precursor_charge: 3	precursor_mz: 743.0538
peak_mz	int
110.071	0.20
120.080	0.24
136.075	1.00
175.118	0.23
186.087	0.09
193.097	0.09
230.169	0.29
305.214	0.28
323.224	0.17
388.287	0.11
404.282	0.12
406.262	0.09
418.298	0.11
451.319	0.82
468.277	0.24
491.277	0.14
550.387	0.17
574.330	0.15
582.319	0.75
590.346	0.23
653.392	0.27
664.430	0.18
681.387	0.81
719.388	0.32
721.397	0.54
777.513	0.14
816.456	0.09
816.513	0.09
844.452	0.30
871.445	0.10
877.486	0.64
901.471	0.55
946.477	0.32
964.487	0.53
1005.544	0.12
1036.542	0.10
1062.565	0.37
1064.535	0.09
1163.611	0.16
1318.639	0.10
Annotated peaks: y1 +R = 175.118, y5 = 574.330, y6 +F = 721.397, y8 +GV = 877.486, y9 +Q = 1005.544, y10 +G = 1062.565, y11 +T = 1163.611, b1 +[TMTpro]-Y = 468.277, b2 +N = 582.319, b3 +V = 681.387, b4 +Y = 844.452, b5 +G = 901.471, b6 +Y = 1064.535, a3 = 653.392, a4 = 816.456, a6 = 1036.542, int. GQ = 186.087, imm. F = 120.080, imm. Y = 136.075, intact tag = 305.214
Top candidate: [TMTpro]-YNVYGYTGQGVFSNVVR 99%
Modified residues: a TMTpro tag on the N-terminus
Calculated mass: 2226.1394 Da
Cleavages seen: 12 of 16
Neutral mass: 2226.140 Da
Order not fixed by the main ion series: G10-V11, S13-V16
Probably co-isolated: [TMTpro]-GEVETSGIGDSILNVK[TMTpro], 3+, precursor 742.75. Ions: y1 = 451.319, b2 = 491.277, y2 = 550.387, b3 = 590.346, y3 = 664.430, b4 = 719.388, y4 = 777.513, b7 = 964.487

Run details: Organism of origin: Mus musculus. Experimental condition: material: chondrocytes; extract: total protein (unenriched); fraction: 12. Digestion was done with trypsin. The instrument in this experiment was Orbitrap Fusion Lumos.